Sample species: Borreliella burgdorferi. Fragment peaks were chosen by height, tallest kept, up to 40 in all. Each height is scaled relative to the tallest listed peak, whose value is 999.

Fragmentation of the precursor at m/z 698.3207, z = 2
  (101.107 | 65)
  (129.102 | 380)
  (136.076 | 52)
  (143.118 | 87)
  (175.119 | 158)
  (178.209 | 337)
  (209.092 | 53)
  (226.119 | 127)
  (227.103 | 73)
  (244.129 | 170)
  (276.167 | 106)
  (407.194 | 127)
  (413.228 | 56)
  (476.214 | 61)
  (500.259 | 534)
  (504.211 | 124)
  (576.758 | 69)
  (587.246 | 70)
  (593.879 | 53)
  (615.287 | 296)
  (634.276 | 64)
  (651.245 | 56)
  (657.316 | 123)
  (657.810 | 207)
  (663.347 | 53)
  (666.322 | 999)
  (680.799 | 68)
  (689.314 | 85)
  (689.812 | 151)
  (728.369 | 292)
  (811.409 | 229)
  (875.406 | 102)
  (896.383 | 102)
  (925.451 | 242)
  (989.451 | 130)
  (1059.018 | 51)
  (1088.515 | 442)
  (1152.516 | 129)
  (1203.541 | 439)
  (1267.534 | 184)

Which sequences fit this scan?
KDYNM(+15.99)IDSHTR 99%

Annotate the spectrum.
| m/z | ion |
|---|---|
| 101.11 | a1 |
| 136.08 | Imm-Y |
| 175.12 | y1 |
| 226.12 | b2-H2O |
| 227.10 | b2-NH3 |
| 244.13 | b2 |
| 276.17 | y2 |
| 407.19 | b3 |
| 413.23 | y3 |
| 500.26 | y4 |
| 504.21 | b4-NH3 |
| 576.76 | y9^2+ |
| 615.29 | y5 |
| 634.28 | y10^2+ |
| 651.25 | b5-NH3 |
| 666.32 | precursor-CH4SO^2+ |
| 689.31 | precursor-H2O^2+ |
| 689.81 | precursor-NH3^2+ |
| 728.37 | y6 |
| 811.41 | y7-CH4SO |
| 875.41 | y7 |
| 896.38 | b7 |
| 925.45 | y8-CH4SO |
| 989.45 | y8 |
| 1088.52 | y9-CH4SO |
| 1152.52 | y9 |
| 1203.54 | y10-CH4SO |
| 1267.53 | y10 |

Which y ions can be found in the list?
y1, y2, y3, y4, y5, y6, y7, y8, y9 and y10.

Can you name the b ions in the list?
b2, b3 and b7.

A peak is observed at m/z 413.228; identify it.
Ion y3 is the peak at m/z 413.228: the last 3 residues (HTR), charge 1+.